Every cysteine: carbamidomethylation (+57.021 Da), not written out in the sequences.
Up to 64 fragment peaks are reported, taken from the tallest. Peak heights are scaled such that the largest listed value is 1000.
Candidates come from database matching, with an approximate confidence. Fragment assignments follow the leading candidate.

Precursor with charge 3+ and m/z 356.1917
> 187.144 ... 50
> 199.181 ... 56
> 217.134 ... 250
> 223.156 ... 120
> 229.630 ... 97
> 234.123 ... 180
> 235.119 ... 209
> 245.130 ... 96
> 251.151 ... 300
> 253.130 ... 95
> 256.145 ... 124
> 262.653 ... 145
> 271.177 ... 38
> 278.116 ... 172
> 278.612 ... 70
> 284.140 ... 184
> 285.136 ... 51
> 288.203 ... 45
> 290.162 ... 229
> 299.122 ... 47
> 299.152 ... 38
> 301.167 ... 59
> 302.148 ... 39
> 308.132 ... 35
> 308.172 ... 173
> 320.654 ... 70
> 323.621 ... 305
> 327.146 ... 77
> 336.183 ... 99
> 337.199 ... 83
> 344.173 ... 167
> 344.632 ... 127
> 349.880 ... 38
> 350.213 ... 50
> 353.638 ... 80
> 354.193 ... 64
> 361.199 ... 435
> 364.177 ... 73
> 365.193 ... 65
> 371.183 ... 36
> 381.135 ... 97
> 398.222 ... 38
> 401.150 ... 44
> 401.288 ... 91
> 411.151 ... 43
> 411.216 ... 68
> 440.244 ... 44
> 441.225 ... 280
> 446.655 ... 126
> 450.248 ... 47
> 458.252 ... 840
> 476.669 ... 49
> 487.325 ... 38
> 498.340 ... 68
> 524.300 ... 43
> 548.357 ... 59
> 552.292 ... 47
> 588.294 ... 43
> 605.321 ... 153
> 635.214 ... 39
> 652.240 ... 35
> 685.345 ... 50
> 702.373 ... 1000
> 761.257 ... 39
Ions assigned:
- 229.630: y3^2+
- 308.172: int(GLH)
- 337.199: a4
- 344.173: y2-17
- 361.199: y2
- 365.193: b4
- 440.244: y3-18
- 441.225: y3-17
- 458.252: y3
- 588.294: y4-17
- 605.321: y4
- 685.345: y5-17
- 702.373: y5
Top candidate: GGLHPFPWR
Confidence: secure
Elemental formula: C52H71N15O10; Precursor error: +2.3 ppm; Matched intensity: 43%; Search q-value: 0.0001; Measured neutral mass: 1065.553 Da

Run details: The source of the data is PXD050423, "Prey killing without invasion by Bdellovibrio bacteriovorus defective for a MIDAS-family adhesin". Experimental condition: organism: Escherichia coli prey with Bdellovibrio bacteriovorus predator; strain: B. bacteriovorus HD100 Δbd0875 on E. coli S17-1; material: empty bdelloplasts enriched by Percoll gradient; genotype: predator deletion of bd0875 (MIDAS adhesin). The proteins were cleaved with trypsin. The instrument in this experiment was Q Exactive; ions were fragmented by HCD.